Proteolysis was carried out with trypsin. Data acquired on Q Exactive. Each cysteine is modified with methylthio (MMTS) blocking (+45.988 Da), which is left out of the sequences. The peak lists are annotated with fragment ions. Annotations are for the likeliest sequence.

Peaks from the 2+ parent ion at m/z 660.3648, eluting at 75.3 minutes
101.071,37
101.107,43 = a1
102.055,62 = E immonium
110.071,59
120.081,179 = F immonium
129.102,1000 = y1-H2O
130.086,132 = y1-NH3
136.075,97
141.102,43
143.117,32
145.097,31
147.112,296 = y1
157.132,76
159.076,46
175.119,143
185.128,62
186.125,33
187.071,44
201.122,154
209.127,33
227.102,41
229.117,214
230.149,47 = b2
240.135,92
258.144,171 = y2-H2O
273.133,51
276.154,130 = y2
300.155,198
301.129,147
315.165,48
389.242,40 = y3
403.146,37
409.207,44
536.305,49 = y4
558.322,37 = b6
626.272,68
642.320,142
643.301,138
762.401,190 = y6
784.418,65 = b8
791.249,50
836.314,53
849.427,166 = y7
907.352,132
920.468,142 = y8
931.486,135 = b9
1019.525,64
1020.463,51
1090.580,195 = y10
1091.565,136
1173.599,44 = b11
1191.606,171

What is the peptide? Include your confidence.
KTGLASPEFIEK
Match confidence: 0.99

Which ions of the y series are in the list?
y1, y2, y3, y4, y6, y7, y8 and y10.

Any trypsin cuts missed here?
The enzyme failed to cut after K1, giving a count of 1.

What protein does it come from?
E4 ubiquitin-protein ligase UFD2 (UFD2, P54860), residues 845 to 856.

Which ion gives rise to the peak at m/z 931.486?
The ion at m/z 931.486 is b9, corresponding to the first 9 residues (KTGLASPEF), charge 1+.